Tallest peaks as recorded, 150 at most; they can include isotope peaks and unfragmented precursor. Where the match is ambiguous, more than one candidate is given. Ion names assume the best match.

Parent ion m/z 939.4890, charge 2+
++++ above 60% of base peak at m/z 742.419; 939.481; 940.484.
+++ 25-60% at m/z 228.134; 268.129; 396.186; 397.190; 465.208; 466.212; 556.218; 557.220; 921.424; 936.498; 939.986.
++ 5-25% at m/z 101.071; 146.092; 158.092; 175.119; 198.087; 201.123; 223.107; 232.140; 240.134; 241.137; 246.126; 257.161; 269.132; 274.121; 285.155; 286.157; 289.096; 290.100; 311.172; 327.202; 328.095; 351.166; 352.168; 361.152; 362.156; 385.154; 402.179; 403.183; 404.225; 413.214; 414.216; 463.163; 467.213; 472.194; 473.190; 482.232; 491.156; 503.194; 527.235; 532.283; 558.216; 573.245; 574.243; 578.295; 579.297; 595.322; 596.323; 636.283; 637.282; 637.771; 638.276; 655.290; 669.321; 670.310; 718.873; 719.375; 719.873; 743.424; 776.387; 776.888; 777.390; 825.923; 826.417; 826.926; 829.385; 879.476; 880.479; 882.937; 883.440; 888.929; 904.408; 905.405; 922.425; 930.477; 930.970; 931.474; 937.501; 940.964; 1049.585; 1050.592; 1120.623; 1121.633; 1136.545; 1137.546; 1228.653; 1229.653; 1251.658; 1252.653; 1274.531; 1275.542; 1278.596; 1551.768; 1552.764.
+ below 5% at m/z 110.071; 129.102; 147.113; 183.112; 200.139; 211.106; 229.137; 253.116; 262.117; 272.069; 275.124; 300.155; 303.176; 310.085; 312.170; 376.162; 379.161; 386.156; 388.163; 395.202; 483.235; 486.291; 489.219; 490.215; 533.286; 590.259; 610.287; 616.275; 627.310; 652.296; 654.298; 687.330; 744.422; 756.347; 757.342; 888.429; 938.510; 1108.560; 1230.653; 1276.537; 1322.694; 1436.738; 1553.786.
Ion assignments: y1 = 175.119; y3 = 303.176; y4 = 404.225; y6 = 532.283; y8 = 742.419; y9 = 879.476; y10 = 936.498; y11 = 1049.585; y12 = 1120.623; y13 = 1251.658; y14 = 1322.694; y16 = 1436.738; y16 2+ = 718.873; y17 = 1551.768; y17 2+ = 776.387; y18 2+ = 825.923; y19 2+ = 882.937; b2 = 228.134; b3 = 327.202; b7 = 627.310; b9 = 829.385; b12 = 1136.545; y1-NH3 = 158.092; b2-NH3 = 211.106; b7-NH3 = 610.287; a2 = 200.139; a12 = 1108.560; p-H2O 2+ = 930.477; p 2+ = 939.481; int AMA = 274.121; Imm-H = 110.071; b2 isotope = 229.137; int AMA isotope = 275.124; y6 isotope = 533.286; y16 2+ isotope = 719.375; y16 2+ 2nd isotope = 719.873; y8 isotope = 743.424; y8 2nd isotope = 744.422; y17 2+ isotope = 776.888; y17 2+ 2nd isotope = 777.390; y9 isotope = 880.479; y19 2+ isotope = 883.440; y10 isotope = 937.501; y10 2nd isotope = 938.510; p 2+ isotope = 939.986; p 2+ 2nd isotope = 940.484; y11 isotope = 1050.592; y12 isotope = 1121.633; b12 isotope = 1137.546; y13 isotope = 1252.653; y17 isotope = 1552.764
First choice: INVN[Deamidated]GGAMAIGHPLGATGAR (confidence 0.99)
PTMs: deamidation on N4 | Chemical formula: C79H132N26O25S | Error: +3.0 ppm | Intensity explained: 43% | Protein match: 3-ketoacyl-CoA thiolase 2, peroxisomal (PED1, Q56WD9) | Organism: Arabidopsis thaliana | Observed mass: 1876.963 Da

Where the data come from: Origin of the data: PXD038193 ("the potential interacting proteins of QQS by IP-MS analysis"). Sampled organism(s): Arabidopsis thaliana. Recorded for this sample: material: anthers; time: flower stage 12-15; genotype: wild type; extract: anti-FLAG immunoprecipitation. Protease for the digest: trypsin. Fragmentation was carried out by HCD, with LTQ as the instrument.